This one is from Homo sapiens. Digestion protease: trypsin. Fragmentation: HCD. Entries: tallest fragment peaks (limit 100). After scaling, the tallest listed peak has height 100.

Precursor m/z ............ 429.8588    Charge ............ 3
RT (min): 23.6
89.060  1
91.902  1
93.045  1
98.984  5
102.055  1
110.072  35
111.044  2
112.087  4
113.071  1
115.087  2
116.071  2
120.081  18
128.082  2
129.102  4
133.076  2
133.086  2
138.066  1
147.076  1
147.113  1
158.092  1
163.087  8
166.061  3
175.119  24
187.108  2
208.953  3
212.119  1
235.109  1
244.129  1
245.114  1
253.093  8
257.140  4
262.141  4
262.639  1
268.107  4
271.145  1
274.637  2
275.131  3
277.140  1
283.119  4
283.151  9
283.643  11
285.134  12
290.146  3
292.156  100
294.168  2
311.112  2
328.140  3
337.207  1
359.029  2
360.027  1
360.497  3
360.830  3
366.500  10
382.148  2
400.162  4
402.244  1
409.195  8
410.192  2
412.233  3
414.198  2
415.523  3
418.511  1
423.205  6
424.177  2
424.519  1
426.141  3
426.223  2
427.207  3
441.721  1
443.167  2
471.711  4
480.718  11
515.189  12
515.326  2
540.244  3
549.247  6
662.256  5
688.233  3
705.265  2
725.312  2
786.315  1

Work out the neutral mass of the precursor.
1286.555 Da, found by subtracting 1.00728 from the m/z and multiplying the difference by 3.

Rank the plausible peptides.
{"(+43.01)-FHDFDHRDR": "98%"}

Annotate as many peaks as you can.
175.119 (y1+); 290.146 (y2+); 292.156 (y4++); 423.205 (y6++); 480.718 (y7++); 549.247 (y8++); 366.500 (y8+++); 328.140 (b2+); 443.167 (b3+); 705.265 (b5+); 158.092 (y1-NH3+); 283.151 (y4-H2O++); 283.643 (y4-NH3++); 414.198 (y6-H2O++); 471.711 (y7-H2O++); 540.244 (y8-H2O++); 163.087 (a1+); 253.093 (internal HD); 294.168 (internal HR); 400.162 (internal HDF); 409.195 (internal DHR); 515.189 (internal HDFD); 110.072 (immonium H); 112.087 (immonium R-NH3); 120.081 (immonium F)